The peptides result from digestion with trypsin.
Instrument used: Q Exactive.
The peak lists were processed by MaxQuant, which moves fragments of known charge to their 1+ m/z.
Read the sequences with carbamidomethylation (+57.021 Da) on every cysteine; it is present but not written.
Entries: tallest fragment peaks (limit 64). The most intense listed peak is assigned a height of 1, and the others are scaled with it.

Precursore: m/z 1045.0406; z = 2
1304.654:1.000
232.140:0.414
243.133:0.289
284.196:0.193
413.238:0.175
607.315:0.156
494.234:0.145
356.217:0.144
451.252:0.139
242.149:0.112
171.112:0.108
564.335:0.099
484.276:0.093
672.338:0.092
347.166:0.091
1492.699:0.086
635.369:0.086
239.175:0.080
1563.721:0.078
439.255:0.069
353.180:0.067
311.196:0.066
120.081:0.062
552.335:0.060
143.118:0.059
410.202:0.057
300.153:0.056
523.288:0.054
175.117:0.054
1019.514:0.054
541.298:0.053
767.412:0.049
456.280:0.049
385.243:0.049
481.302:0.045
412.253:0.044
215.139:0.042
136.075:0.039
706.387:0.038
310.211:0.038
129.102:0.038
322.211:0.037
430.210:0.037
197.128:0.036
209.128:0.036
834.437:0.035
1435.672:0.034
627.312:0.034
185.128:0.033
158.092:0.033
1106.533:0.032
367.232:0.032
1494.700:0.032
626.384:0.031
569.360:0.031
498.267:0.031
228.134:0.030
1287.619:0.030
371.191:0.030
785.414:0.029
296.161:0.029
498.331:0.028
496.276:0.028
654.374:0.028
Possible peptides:
#1 GLLELAGMPTSGQQVLFDGR 98%
Modifications: none
Chemical formula: C91H149N25O29S
Mass error: -0.3 ppm
Matched intensity: 69%
Cleavages seen: 16 of 19
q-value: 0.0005
Residues the ladder does not order: G1-L2, P9-T10, G12-Q13
Explained peaks: 175.117 = y1 | 232.140 = y2 | 347.166 = y3 | 494.234 = y4 | 607.315 = y5 | 706.387 = y6 | 834.437 = y7 | 1019.514 = y9 | 1106.533 = y10 | 1304.654 = y12 | 1435.672 = y13 | 1492.699 = y14 | 1563.721 = y15 | 171.112 = b2 | 284.196 = b3 | 413.238 = b4 | 654.374 = b7 | 785.414 = b8 | 158.092 = y1-NH3 | 1287.619 = y12-NH3 | 767.412 = b8-H2O | 143.118 = a2 | 385.243 = a4 | 626.384 = a7 | 185.128 = int(LA) | 215.139 = int(LE-CO) | 228.134 = int(QV) | 242.149 = int(LAG) | 243.133 = int(LE) | 356.217 = int(LLE) | 371.191 = int(ELAG) | 120.081 = immonium F